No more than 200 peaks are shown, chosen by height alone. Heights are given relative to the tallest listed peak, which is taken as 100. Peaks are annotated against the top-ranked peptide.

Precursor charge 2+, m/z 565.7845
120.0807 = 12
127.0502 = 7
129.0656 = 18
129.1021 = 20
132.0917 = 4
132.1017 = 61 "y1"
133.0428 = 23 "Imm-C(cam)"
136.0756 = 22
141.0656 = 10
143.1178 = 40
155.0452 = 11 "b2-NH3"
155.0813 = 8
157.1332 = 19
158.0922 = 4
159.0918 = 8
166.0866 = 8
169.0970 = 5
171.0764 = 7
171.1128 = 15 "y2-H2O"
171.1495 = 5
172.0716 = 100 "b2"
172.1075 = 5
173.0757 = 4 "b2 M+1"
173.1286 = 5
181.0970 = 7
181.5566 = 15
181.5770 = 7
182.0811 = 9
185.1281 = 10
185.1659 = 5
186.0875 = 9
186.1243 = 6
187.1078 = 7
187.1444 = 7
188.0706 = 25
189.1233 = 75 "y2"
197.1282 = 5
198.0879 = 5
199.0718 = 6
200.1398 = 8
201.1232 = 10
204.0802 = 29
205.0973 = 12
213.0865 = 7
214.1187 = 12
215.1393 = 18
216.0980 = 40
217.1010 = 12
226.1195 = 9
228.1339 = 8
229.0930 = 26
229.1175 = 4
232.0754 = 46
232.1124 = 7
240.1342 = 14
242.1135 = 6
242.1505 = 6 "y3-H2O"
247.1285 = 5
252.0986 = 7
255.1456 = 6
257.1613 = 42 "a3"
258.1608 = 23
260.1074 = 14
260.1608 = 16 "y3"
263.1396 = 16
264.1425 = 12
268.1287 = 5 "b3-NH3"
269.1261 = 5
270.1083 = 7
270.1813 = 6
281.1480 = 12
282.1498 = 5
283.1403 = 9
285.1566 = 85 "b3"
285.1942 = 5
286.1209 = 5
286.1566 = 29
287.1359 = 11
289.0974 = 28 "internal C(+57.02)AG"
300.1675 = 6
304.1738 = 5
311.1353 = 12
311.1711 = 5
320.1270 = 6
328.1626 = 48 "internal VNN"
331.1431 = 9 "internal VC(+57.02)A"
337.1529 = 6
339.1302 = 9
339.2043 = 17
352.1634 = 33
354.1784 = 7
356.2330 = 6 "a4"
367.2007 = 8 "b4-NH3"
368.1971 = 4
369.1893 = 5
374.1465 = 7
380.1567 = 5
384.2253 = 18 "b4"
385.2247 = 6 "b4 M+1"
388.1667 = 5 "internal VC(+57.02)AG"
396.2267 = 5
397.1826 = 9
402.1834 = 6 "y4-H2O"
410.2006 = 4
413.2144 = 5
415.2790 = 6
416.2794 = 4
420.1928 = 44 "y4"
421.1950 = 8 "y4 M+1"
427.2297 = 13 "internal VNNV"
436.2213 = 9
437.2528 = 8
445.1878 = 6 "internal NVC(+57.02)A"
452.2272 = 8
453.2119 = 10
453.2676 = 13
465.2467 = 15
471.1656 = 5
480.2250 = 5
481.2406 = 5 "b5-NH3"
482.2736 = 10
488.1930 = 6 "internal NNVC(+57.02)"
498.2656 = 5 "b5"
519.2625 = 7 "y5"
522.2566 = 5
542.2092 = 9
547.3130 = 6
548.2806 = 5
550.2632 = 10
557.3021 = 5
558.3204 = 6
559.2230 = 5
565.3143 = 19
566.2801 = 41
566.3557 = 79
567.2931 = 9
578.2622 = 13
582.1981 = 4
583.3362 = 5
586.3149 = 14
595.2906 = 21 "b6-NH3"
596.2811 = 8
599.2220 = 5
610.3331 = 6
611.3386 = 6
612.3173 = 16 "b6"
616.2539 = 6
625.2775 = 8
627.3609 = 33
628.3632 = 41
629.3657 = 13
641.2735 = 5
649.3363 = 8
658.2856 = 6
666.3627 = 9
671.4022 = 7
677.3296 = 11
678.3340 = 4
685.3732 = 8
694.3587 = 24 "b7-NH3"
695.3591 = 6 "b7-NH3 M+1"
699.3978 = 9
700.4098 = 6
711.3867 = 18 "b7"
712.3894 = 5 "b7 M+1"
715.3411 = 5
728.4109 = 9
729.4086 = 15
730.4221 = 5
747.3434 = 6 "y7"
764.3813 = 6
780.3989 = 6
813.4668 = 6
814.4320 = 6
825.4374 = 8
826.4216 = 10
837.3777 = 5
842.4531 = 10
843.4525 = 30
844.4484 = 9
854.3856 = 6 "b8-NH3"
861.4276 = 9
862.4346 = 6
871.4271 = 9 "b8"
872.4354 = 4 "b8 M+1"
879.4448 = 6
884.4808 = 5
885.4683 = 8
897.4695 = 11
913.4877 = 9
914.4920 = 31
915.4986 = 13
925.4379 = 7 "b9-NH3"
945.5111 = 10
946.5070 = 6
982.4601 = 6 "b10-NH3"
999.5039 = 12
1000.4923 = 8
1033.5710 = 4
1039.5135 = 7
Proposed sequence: GNIVNNVC(+57.02)AGL, probability 99%
Calculated mass: 1129.5550 Da
Matched intensity: 32%
Bonds covered: 9 of 10
Source protein: Isocitrate dehydrogenase [NAD] subunit gamma, mitochondrial (IDH3G, P51553)
Residues: 277-287
Species: Homo sapiens
Residues whose order the peaks leave open: G1-N2

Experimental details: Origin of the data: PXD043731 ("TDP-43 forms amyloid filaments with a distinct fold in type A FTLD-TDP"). The biological source of the sample is Homo sapiens. The peptides result from digestion with chymotrypsin. Fragmentation by HCD; spectra measured on Orbitrap Eclipse.